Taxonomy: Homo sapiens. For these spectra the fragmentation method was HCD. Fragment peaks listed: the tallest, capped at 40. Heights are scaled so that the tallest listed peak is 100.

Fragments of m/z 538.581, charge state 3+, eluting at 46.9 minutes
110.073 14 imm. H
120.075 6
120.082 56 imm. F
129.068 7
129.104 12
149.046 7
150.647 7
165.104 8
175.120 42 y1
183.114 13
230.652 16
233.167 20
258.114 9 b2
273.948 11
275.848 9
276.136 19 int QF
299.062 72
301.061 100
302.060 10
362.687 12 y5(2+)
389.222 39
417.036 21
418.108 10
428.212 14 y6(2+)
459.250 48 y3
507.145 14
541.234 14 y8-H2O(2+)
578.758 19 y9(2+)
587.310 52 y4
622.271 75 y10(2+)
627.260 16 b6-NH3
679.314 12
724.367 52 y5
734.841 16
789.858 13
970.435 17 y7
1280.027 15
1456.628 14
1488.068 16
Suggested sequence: QELSGEDMHQFHR
Confidence in the match: confident, 99%
Elemental formula: C67H100N22O23S
Intensity explained: 50%